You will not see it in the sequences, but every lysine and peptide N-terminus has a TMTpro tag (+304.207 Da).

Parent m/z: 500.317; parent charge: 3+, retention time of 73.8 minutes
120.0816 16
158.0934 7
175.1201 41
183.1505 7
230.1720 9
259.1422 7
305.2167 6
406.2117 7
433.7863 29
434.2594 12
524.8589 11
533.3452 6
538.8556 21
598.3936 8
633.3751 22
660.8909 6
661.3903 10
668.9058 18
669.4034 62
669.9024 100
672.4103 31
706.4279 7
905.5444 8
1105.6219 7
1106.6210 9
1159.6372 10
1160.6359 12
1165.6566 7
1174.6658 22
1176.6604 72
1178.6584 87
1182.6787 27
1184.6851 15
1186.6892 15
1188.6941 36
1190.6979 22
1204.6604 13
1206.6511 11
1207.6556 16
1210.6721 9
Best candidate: EKPLFTR
Probability: 99%
Modified residues: only the fixed ones
Molecular formula: C57[13C]14H117N13[15N]4O17
Calculated monoisotopic mass: 1497.9164 Da
Matched intensity: 21%
Backbone bonds with an ion: 4 of 6
Measured neutral mass: 1497.929 Da
Annotated peaks: 175.1201 y1; 433.7863 b2++; 633.3751 y5; 538.8556 b4++; 120.0816 imm. F; 434.2594 b1; 158.0934 y1-NH3; 259.1422 y2-NH3; 406.2117 y3-NH3; 533.3452 y6++; 305.2167 cleaved tag

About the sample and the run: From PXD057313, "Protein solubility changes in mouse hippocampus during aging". Origin (species): Mus musculus. Conditions of this sample: run type: fraction series; material: hippocampus; fraction: 7. Protease: trypsin. Acquisition details: instrument Orbitrap Exploris 480, fragmentation HCD.